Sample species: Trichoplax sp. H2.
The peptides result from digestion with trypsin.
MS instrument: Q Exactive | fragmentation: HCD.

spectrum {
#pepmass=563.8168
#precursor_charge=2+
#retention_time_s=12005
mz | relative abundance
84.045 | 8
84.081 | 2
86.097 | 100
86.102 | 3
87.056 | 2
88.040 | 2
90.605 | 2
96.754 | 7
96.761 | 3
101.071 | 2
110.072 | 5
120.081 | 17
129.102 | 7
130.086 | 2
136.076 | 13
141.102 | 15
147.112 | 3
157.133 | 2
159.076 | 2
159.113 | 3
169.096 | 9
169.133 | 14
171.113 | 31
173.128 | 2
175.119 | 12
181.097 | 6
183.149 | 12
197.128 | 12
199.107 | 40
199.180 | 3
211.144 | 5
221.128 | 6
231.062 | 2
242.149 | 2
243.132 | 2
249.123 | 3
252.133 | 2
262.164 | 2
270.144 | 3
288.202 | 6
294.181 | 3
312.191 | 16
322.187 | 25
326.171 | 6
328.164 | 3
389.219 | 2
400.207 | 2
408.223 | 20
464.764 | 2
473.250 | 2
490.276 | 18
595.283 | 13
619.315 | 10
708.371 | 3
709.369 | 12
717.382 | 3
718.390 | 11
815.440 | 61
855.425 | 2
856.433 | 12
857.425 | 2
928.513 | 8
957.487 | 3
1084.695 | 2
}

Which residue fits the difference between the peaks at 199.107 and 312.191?
Between the peaks lies a gap of 113.084, matching leucine or isoleucine (L/I), for which the residue mass is 113.084.

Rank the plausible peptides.
TPLPVEPFAR
Reliability: almost certain, 99%

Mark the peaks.
| m/z | ion |
|---|---|
| 84.045 | imm(E-H2O) |
| 86.097 | imm(L/I) |
| 120.081 | imm(F) |
| 169.133 | int PV-CO |
| 171.113 | a2 |
| 175.119 | y1 |
| 181.097 | b2-H2O |
| 183.149 | int PL-CO |
| 197.128 | int PV |
| 199.107 | b2 |
| 211.144 | int PL |
| 294.181 | b3-H2O |
| 312.191 | b3 |
| 326.171 | int PVE |
| 408.223 | y7++ |
| 464.764 | y8++ |
| 473.250 | y4-NH3 |
| 490.276 | y4 |
| 619.315 | y5 |
| 718.390 | y6 |
| 815.440 | y7 |

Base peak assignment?
The ion at m/z 86.097 is imm(L/I), corresponding to the immonium ion of leucine or isoleucine.